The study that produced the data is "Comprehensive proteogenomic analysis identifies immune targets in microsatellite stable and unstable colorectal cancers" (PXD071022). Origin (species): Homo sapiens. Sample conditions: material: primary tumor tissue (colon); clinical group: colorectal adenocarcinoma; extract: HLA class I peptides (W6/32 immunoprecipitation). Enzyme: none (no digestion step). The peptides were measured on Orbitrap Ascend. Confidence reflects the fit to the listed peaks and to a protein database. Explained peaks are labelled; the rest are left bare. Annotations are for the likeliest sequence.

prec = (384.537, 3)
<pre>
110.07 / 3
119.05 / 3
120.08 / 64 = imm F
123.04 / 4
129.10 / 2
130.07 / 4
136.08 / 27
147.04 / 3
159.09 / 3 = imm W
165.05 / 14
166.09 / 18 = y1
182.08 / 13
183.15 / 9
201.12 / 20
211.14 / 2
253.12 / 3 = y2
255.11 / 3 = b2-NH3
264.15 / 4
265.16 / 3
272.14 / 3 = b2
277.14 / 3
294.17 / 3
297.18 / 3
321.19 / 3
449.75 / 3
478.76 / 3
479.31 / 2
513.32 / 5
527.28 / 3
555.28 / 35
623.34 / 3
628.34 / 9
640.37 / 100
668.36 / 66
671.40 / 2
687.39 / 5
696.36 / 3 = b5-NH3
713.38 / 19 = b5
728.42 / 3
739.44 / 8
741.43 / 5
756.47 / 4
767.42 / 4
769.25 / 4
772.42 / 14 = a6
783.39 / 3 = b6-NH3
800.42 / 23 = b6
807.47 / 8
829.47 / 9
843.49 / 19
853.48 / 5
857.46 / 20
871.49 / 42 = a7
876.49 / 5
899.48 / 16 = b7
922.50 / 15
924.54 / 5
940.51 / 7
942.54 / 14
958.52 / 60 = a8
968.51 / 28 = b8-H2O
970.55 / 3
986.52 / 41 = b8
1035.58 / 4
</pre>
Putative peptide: DRWVRSVSF, probability 99%
Mods: none
Elemental formula: C52H78N16O14
Share of listed intensity explained: 41%
Bonds covered: 5 of 8
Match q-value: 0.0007
Organism: Homo sapiens
Order not shown by the fragments: D1-R2, W3-R5
Probable second peptide in the scan: SKRIWGELY (3+, m/z 384.55): y1 182.08, b5 671.40, b6 728.42, b7 857.46, b8 970.55